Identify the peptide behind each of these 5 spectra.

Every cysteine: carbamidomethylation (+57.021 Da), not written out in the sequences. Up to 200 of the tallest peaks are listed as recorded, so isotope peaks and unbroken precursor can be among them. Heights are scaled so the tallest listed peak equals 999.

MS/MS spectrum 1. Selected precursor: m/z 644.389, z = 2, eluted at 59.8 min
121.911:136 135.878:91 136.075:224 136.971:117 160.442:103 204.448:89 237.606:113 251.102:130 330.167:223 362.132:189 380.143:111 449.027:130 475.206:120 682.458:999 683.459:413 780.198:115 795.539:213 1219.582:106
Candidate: YSELLPIILAR
Confidence in the match: 0.90
Modified residues: none; Source protein: Uncharacterized protein F54F2.9 (F54F2.9, P34454)
Fragment assignments: 136.075 immonium Y, 251.102 b2, 330.167 SEL internal, 362.132 b3-H2O, 380.143 b3, 682.458 y6, 683.459 y6 M+1, 795.539 y7

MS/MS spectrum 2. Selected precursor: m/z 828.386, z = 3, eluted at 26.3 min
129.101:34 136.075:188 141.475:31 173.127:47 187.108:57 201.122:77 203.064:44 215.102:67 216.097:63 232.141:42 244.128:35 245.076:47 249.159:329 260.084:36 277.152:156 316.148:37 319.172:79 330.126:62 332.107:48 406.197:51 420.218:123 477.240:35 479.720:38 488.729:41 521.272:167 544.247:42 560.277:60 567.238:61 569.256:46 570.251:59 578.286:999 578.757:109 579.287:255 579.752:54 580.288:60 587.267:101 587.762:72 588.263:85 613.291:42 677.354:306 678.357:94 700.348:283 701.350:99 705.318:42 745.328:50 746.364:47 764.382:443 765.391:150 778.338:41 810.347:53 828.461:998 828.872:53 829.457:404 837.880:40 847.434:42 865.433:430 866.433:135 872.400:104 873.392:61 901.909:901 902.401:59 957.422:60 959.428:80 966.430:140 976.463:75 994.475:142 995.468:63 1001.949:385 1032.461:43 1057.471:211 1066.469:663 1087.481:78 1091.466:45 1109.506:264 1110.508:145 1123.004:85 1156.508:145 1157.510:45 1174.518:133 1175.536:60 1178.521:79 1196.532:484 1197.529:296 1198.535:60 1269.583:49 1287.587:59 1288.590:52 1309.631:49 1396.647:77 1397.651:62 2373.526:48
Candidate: VDDKEIGDSQSLSDETSVGTTSGR
Confidence in the match: 0.99
Modified residues: none; Source protein: Laminin subunit alpha lam-3 (lam-3, G5ECE3)
Fragment assignments: 173.127 SL-CO internal, 187.108 a2, 201.122 SL internal, 203.064 DS internal, 215.102 b2, 216.097 SQ internal, 232.141 y2, 244.128 DK internal, 245.076 DE internal, 260.084 GDS internal, 316.148 LSD internal, 319.172 y3, 330.126 b3, 332.107 SDE internal, 420.218 y4, 544.247 b10^2, 560.277 y6-H2O, 569.256 b5-H2O, 578.286 y6, 578.757 b11-H2O^2, 579.287 y6 M+1, 580.288 y6 M+2, 587.267 b5, 677.354 y7, 678.357 y7 M+1, 700.348 b6, 701.350 b6 M+1, 745.328 b14^2, 764.382 y8, 765.391 y8 M+1, 865.433 y9, 866.433 y9 M+1, 872.400 b8, 959.428 b9, 976.463 y10-H2O, 994.475 y10, 1032.461 b20^2, 1087.481 b10, 1109.506 y11, 1110.508 y11 M+1, 1156.508 b11-H2O, 1157.510 b11-H2O M+1, 1174.518 b11, 1178.521 y12-H2O, 1196.532 y12, 1197.529 y12 M+1, 1198.535 y12 M+2, 1269.583 b12-H2O, 1287.587 b12, 1288.590 b12 M+1, 1309.631 y13, 1396.647 y14, 1397.651 y14 M+1

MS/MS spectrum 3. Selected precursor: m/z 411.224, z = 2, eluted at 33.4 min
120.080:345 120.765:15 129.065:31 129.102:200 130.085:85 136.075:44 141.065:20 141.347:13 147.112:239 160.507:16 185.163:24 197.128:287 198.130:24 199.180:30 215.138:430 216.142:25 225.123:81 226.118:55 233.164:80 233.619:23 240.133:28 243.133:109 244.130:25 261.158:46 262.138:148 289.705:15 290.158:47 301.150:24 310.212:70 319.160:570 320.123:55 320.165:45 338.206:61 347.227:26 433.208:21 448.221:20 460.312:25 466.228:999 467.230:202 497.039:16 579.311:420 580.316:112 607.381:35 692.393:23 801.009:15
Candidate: ELIFGDK
Confidence in the match: 0.99
Modified residues: none; Source protein: Nuclear pore protein (npp-13, Q9BKT9)
Fragment assignments: 120.080 immonium F, 129.102 y1-H2O, 130.085 y1-NH3, 147.112 y1, 215.138 a2, 216.142 a2 M+1, 225.123 b2-H2O, 233.164 IF-CO internal, 233.619 y4^2, 243.133 b2, 244.130 y2-H2O, 261.158 IF internal, 262.138 y2, 290.158 y5^2, 301.150 y3-H2O, 319.160 y3, 320.123 FGD internal, 320.165 y3 M+1, 338.206 b3-H2O, 433.208 IFGD internal, 448.221 y4-H2O, 466.228 y4, 467.230 y4 M+1, 579.311 y5, 580.316 y5 M+1, 692.393 y6

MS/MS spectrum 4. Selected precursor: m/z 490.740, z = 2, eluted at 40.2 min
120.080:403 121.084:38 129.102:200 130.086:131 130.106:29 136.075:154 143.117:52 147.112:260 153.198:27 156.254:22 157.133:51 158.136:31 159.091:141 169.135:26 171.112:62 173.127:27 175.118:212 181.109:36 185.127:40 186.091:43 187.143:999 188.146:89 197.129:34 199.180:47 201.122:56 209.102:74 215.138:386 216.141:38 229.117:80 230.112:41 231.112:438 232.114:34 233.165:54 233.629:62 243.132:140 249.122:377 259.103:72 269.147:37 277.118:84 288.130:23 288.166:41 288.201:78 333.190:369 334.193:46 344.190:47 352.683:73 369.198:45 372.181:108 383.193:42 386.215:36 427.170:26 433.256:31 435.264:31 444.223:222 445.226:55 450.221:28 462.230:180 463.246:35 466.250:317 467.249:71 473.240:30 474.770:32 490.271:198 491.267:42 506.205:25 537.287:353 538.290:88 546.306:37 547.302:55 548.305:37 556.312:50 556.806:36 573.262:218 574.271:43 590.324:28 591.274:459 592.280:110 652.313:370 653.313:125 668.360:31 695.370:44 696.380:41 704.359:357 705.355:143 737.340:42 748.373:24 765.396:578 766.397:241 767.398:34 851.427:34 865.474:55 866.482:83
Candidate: EFLEEWK
Confidence in the match: 0.99
Modified residues: none; Source protein: AP complex subunit beta (apb-1, Q9N4F3)
Fragment assignments: 120.080 immonium F, 121.084 immonium F M+1, 129.102 y1-H2O, 130.086 y1-NH3, 130.106 y1-H2O M+1, 147.112 y1, 159.091 immonium W, 249.122 a2, 277.118 b2, 333.190 y2, 334.193 y2 M+1, 352.683 y5^2, 444.223 y3-H2O, 445.226 y3-H2O M+1, 462.230 y3, 573.262 y4-H2O, 574.271 y4-H2O M+1, 591.274 y4, 592.280 y4 M+1, 704.359 y5, 851.427 y6

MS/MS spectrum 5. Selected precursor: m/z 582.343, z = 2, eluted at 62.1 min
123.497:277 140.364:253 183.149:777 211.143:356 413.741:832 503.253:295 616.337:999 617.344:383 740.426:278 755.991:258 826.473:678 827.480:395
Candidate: (pyro)-QIIPIIDVNR
Confidence in the match: 0.90
Modified residues: cyclisation to pyroglutamate on the N-terminus; Source protein: ubiquitinyl hydrolase 1 (otub-2, Q9N4T5)
Fragment assignments: 183.149 IP-CO internal, 211.143 IP internal, 413.741 y7^2, 503.253 y4, 616.337 y5, 617.344 y5 M+1, 826.473 y7, 827.480 y7 M+1

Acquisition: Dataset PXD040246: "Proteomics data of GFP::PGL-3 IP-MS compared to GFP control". Sample source (organism): Caenorhabditis elegans. Sample conditions: material: embryos; treatment: heat stress (26 °C); extract: GFP-Trap immunoprecipitation. Cleavage enzyme: trypsin. Note that the data were acquired on Orbitrap Exploris 480 with HCD fragmentation.